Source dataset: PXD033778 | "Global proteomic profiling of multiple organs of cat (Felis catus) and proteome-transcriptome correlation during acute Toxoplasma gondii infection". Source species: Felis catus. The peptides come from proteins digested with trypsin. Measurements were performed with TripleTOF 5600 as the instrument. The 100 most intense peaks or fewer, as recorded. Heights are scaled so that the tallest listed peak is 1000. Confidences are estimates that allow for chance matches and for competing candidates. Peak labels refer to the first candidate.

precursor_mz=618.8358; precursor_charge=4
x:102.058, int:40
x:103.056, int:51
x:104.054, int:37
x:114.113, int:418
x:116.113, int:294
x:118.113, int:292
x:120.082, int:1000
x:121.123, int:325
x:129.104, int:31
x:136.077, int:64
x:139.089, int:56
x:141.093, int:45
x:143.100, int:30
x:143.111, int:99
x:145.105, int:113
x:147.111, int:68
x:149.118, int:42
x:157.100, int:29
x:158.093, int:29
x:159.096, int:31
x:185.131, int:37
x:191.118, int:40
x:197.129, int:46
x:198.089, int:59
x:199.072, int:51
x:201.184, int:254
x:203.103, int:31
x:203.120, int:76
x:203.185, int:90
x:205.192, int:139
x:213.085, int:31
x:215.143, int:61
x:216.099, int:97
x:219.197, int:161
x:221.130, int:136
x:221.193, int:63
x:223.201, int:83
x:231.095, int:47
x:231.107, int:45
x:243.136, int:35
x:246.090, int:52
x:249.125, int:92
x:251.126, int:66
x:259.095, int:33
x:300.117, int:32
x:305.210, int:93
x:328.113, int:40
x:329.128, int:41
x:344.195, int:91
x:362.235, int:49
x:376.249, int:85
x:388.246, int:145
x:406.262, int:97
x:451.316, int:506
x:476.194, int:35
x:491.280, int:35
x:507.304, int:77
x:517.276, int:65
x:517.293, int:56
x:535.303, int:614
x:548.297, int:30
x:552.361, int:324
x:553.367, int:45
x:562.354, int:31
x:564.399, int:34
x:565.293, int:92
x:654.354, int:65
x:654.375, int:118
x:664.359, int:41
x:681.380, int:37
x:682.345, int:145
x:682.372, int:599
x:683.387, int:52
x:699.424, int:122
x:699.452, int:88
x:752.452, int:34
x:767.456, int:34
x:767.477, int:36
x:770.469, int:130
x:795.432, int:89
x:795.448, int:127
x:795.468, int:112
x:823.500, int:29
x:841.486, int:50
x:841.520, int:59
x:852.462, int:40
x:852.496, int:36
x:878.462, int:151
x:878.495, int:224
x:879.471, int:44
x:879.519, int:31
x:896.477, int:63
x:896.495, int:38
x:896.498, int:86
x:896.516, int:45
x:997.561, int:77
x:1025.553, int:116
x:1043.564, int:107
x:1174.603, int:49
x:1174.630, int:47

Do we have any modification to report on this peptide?
Yes, specifically an iTRAQ 8-plex tag on the N-terminus and an iTRAQ 8-plex tag on K16.

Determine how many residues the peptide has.
Residues: 16.

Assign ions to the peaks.
104.054  imm. M
114.113  reporter ion
116.113  reporter ion
118.113  reporter ion
203.103  int TE-CO
213.085  int TE-H2O
231.095  int TE
246.090  int MN
305.210  tag ion
406.262  b1
451.316  y1
507.304  a2
517.293  b2-H2O
535.303  b2
552.361  y2
553.367  y2 M+1
654.375  a3
664.359  b3-H2O
682.372  b3
699.424  y3
752.452  y4-H2O
767.456  a4
770.469  y4
795.448  b4
823.500  y5-H2O
841.520  y5
878.495  b5-H2O
896.498  b5
1025.553  b6-H2O
1043.564  b6
1174.603  b7

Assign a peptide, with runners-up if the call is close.
(itraq8)-TEFLTFMNTELAAFTK(itraq8) (near certain)